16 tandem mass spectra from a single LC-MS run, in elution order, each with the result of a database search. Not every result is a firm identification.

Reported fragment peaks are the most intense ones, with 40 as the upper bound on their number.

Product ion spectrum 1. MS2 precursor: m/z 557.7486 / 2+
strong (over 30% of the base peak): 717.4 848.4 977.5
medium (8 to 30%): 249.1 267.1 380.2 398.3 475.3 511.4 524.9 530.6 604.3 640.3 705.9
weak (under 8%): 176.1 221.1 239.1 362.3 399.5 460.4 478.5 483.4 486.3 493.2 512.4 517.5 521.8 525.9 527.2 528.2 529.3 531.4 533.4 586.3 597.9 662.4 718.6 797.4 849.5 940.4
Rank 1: HEMLEGNER, 99%
Precursor mass error: -4.2 ppm; Neutral mass: 1113.483 Da; Termini: one end was not made by the enzyme
Matched peaks:
848.4  y7
977.5  y8
717.4  y6
475.3  y4
380.2  b3-18
604.3  y5
267.1  b2
249.1  b2-18
640.3  b5
511.4  b4
398.3  b3
493.2  b4-18
239.1  a2
940.4  b8
512.4  b4+i
586.3  y5-18
718.6  y6+i
849.5  y7+i

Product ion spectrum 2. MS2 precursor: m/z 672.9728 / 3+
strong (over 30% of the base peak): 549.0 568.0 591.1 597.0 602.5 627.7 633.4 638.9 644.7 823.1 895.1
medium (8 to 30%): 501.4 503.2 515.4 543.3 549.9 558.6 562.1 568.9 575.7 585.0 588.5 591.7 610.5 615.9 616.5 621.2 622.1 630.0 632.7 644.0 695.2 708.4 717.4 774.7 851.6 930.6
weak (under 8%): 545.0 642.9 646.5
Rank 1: EVSGPNETSSPGS(+27.99)EKPSGSR, 10%; else EVSGPNETSS(+27.99)PGSEKPSGSR, 10%; else EVSGPNETS(+27.99)SPGSEKPSGSR, 5%
The fragments leave the site open.
Neutral mass: 2015.897 Da
Matched peaks (first sequence):
597.0  y18(3+)
895.1  y18(2+)
549.0  y16(3+)
602.5  y12(2+)
823.1  y16(2+)
568.0  y17(3+)
717.4  y14(2+)
515.4  y10(2+)
851.6  y17(2+)
558.6  y11(2+)
774.7  y15(2+)
503.2  y5

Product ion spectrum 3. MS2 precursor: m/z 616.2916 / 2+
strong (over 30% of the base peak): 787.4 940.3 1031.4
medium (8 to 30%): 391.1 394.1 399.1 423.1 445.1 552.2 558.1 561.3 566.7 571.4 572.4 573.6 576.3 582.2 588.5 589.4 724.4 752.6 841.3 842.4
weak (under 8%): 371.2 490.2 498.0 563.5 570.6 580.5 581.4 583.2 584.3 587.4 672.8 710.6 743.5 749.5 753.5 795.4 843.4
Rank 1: VTS(+27.99)EPEAVSER, 85%
Precursor mass error: -3.4 ppm; Protein match: Microtubule-associated protein 2 (Map2, P20357); Neutral mass: 1230.569 Da
Matched peaks:
787.4  y7
1031.4  y9
391.1  y3
566.7  y10(2+)
841.3  b8
394.1  y7(2+)
561.3  y5
445.1  b4
490.2  y4

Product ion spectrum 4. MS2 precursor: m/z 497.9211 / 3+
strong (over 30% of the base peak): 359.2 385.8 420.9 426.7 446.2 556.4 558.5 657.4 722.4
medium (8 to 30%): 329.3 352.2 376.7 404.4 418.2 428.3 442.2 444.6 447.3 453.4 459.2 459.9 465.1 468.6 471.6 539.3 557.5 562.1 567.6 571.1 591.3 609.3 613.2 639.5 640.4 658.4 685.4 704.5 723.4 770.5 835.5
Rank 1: VDHGAEIITQS(-18.01)PSR, 70%; else VDHGAEIIT(-18.01)QSPSR, 10%
The fragments leave the site open.
Neutral mass: 1490.741 Da
Matched peaks (first sequence):
426.7  y12(3+)
657.4  y6
722.4  b7
359.2  y3
556.4  y5
558.5  b11-18(2+)
385.8  y7(2+)
835.5  b8
329.3  y6(2+)
459.9  b9-18(2+)
658.4  y6+i
557.5  y5+i
609.3  b6
571.1  y11(2+)
639.5  y12(2+)
770.5  y7
723.4  b7+i
428.3  y4
539.3  y5-17
567.6  b11(2+)
352.2  b3
591.3  b6-18

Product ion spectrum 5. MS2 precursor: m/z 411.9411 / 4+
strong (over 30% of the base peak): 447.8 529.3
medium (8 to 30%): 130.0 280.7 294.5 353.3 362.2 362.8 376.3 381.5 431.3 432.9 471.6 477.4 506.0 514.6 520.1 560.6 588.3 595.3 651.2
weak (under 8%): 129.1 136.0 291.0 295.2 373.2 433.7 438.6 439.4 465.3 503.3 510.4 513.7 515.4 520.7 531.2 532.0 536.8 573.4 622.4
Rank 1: SKWWYDKGEC(+71.04)GSK, 65%
Neutral mass: 1643.735 Da
Matched peaks:
529.3  y9(2+)
447.8  y8(2+)
353.3  y9(3+)
477.4  y11(3+)
588.3  b4
376.3  b5(2+)
130.0  y1-17
651.2  y6
622.4  y10(2+)
465.3  y4
129.1  y1-18
136.0  Imm-Y

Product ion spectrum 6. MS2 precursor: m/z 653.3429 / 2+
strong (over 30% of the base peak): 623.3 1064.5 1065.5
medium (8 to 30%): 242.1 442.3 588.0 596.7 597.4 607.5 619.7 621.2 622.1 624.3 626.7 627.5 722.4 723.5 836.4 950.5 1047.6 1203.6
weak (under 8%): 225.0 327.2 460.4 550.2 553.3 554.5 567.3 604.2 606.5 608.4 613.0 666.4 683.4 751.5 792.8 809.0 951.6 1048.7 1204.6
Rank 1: LQNNNVYT(+27.99)IAK, 85%
Precursor mass error: -0.9 ppm; Neutral mass: 1304.671 Da
Matched peaks:
1064.5  y9
1065.5  y9+i
623.3  y5
588.0  y10-18(2+)
722.4  y6
242.1  b2
950.5  y8
442.3  y4-18 or a4
596.7  y10(2+)
624.3  y5+i
836.4  y7
723.5  y6+i
460.4  y4
951.6  y8+i
666.4  b6-17
225.0  b2-17
683.4  b6
567.3  b5-17

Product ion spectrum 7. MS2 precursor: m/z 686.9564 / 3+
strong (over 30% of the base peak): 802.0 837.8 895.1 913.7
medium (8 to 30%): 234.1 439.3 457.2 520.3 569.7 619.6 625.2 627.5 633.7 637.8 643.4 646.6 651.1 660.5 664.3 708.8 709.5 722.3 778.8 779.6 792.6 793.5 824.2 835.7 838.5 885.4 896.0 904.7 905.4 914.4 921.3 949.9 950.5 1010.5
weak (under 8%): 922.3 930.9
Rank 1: (+27.99)-NKWWYDKGEC(+57.02)GSGGGDSK, 70%; else NK(+27.99)WWYDKGEC(+57.02)GSGGGDSK, 20%
The fragments leave the site open.
Neutral mass: 2057.847 Da
Matched peaks (first sequence):
802.0  y15(2+)
913.7  b16(2+)
895.1  y16(2+)
949.9  y17-18(2+)
708.8  y14(2+)
627.5  y13(2+)
824.2  y9
569.7  y12(2+)
1010.5  y11
457.2  b3
234.1  y2
520.3  y6
921.3  b6
643.4  b4
664.3  y8
625.2  b4-18
922.3  b6+i

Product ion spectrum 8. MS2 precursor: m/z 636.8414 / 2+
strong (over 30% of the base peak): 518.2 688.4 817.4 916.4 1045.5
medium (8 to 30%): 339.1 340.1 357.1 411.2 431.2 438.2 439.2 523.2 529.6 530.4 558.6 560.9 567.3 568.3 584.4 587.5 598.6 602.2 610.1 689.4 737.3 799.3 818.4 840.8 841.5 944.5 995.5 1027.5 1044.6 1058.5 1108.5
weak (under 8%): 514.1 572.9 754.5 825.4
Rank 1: QVQ(+0.98)VEGLSGNIK, 90%; else Q(+0.98)VQVEGLSGNIK, 5%
The fragments leave the site open.
Precursor mass error: -3.0 ppm; Neutral mass: 1271.668 Da
Matched peaks (first sequence):
688.4  y7
817.4  y8
518.2  y5
1045.5  y10
916.4  y9
339.1  b3-18
438.2  b4-18
431.2  y4
567.3  b5-18
995.5  b10-18
737.3  b7-18
689.4  y7+i
1108.5  b11-18
818.4  y8+i
523.2  y10(2+)
357.1  b3
825.4  b8-17
572.9  y11(2+)

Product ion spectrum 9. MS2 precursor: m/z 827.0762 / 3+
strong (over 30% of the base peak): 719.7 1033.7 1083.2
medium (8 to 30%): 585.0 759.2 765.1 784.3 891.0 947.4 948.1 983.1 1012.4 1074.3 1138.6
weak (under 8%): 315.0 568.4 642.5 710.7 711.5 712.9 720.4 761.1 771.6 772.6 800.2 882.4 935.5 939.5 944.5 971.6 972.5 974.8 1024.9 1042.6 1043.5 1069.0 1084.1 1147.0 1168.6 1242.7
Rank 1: WQVTAINVGN(+0.98)INNDKKDETYR, 55%; else WQVTAINVGNIN(+0.98)NDKKDETYR, 25%; else WQVTAIN(+0.98)VGNINNDKKDETYR, 15%
The fragments leave the site open.
Neutral mass: 2478.207 Da
Matched peaks (first sequence):
1083.2  y19(2+)
1033.7  y18(2+)
891.0  y15(2+)
947.4  y16(2+) or b17-18(2+)
983.1  y17(2+)
784.3  y13(2+)
1074.3  y19-18(2+)
585.0  y9(2+)
759.2  y20-18(3+)
1012.4  b18-18(2+) or b18-17(2+)
765.1  y20(3+)
315.0  b2
939.5  y7
1168.6  y9
1147.0  y20(2+)

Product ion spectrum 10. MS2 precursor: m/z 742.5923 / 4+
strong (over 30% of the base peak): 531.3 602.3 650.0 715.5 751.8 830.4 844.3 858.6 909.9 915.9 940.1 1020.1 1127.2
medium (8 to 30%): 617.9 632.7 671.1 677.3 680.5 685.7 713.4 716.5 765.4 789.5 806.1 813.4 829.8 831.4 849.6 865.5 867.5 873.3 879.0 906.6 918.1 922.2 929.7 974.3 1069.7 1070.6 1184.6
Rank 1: no confident match
Neutral mass: 2966.340 Da

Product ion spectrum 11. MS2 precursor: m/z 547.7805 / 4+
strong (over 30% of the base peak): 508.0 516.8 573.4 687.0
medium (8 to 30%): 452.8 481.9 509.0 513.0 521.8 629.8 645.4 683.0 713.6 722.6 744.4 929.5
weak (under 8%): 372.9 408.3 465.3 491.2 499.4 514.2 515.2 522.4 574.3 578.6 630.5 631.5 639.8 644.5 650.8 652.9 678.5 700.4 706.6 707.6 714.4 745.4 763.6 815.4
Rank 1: AHFSAMVANLIQC(+57.02)VPVHHR via the M+1 peak, 99%
Neutral mass: 2187.093 Da (M+1 peak)
Matched peaks:
573.4  y9(2+)
516.8  y8(2+)
687.0  y11(2+)
521.8  b10(2+)
744.4  b7 or y6
722.6  y12(2+) or b13(2+)
645.4  y5
713.6  b13-18(2+) or y12-18(2+)
629.8  y10(2+)
513.0  b10-18(2+)
452.8  y7(2+)
929.5  b9
578.6  b11(2+)
465.3  b9(2+)
408.3  b8(2+)
815.4  b8

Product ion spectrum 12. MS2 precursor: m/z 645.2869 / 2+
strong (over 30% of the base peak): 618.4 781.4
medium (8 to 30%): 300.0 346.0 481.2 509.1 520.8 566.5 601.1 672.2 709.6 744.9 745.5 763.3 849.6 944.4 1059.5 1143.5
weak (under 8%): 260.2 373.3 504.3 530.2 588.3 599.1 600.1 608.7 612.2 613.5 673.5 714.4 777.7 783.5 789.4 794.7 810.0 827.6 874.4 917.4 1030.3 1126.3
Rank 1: (+27.99)-DSDYYNMLLK, 75%; else DS(+27.99)DYYNMLLK, 10%
The fragments leave the site open.
Neutral mass: 1288.559 Da
Matched peaks (first sequence):
781.4  y6
618.4  y5
944.4  y7
481.2  a4
509.1  b4
346.0  b3
1059.5  y8
1143.5  b9
672.2  b5
504.3  y4
373.3  y3
1030.3  b8
917.4  b7
260.2  y2
530.2  y8(2+)
1126.3  b9-17

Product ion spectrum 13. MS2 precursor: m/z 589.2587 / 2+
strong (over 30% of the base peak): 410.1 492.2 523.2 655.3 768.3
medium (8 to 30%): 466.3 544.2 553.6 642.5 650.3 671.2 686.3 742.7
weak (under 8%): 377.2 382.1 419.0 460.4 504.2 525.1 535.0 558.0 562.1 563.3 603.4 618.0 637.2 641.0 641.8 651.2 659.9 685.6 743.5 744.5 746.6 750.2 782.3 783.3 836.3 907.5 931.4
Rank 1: (+27.99)-FAYLYDSDR, 90%
Precursor mass error: -5.0 ppm; Neutral mass: 1176.503 Da
Matched peaks:
655.3  y5
523.2  b4
410.1  b3
768.3  y6
492.2  y4
686.3  b5
466.3  y7(2+)
637.2  y5-18
931.4  y7
382.1  a3
377.2  y3

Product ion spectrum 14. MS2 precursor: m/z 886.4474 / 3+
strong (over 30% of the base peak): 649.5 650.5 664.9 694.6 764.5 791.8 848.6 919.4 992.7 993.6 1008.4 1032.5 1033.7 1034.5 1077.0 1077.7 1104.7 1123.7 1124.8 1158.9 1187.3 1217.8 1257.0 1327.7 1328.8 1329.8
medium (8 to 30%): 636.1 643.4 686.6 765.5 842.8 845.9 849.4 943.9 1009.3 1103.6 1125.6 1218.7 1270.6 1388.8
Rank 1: N(+0.98)GIGYHYILANLGFMDIDLNKFK, 45%
Neutral mass: 2656.320 Da
Matched peaks:
848.6  y22(3+)
1077.0  y18(2+)
1123.7  y9
992.7  y8
1124.8  y9+i
1008.4  y17(2+)
791.8  y20(3+)
764.5  y6
1327.7  y11
649.5  y5
1217.8  b11
919.4  b8
694.6  b13(2+)
1032.5  b9
643.4  b6
1218.7  b11+i
1103.6  b10
765.5  y6+i
1270.6  y10
636.1  y10(2+)

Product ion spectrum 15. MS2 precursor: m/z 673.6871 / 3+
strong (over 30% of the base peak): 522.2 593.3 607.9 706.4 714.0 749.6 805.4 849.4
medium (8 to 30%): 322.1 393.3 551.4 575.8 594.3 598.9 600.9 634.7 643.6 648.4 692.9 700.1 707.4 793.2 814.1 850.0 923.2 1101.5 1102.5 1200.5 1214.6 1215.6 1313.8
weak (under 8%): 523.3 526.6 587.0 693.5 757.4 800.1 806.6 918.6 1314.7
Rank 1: (+27.99)-YTSALTHDAILVIAEAFR, 45%; else YTS(+27.99)ALTHDAILVIAEAFR, 20%; else YT(+27.99)SALTHDAILVIAEAFR, 10%; else YTSALT(+27.99)HDAILVIAEAFR, 10%
The fragments leave the site open.
Neutral mass: 2018.039 Da
Matched peaks (first sequence):
593.3  y5
706.4  y6
607.9  b11(2+)
522.2  y4
714.0  b13(2+)
749.6  b14(2+)
805.4  y7
849.4  b16(2+)
594.3  y5+i
1101.5  b10
814.1  b15(2+)
322.1  y2
393.3  y3
598.9  b11-18(2+)
1214.6  b11
923.2  b17(2+)
707.4  y6+i
551.4  b10(2+)
1102.5  b10+i
648.4  b12-18(2+)
1215.6  b11+i
918.6  y8
806.6  y7+i
523.3  y4+i

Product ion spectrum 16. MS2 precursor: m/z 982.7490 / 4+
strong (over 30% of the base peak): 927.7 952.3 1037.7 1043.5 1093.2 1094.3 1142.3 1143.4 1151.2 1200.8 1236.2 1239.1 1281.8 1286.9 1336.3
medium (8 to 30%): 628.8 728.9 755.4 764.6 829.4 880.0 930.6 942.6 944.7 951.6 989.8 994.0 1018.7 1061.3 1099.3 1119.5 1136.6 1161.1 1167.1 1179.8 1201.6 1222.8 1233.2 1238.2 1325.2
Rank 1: VLDTAAEKNWQVTAVNILTTTEEGYRMLFQDLEK via the M+1 peak, 99%
Neutral mass: 3926.967 Da (M+1 peak)
Matched peaks:
1037.7  y17(2+)
1286.9  y22(2+)
1151.2  y19(2+)
1239.1  y32(3+)
1142.3  b30(3+) or y19-18(2+)
927.7  b17(2+)
1236.2  y21(2+)
1336.3  y23(2+)
930.6  y15(2+)
1167.1  y30(3+)
880.0  y14(2+)
728.9  b13(2+)
1179.8  y9
829.4  y13(2+)
628.8  b11(2+)
1099.3  b29(3+)
942.6  b9
764.6  b14(2+)

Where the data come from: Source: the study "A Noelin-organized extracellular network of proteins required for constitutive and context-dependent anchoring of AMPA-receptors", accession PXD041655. Organisms in this study: Mus musculus and Rattus norvegicus. Sample conditions: method: Orbitrap Elite, nanoLC-MS/MS, CID top-10, positive; genotype: wild type; treatment: affinity purification with anti-GluA1-4 antibody mix. Proteins were proteolysed with trypsin. Ion dissociation was performed by CID. Low-resolution MS/MS; allow 0.5 m/z on fragment masses.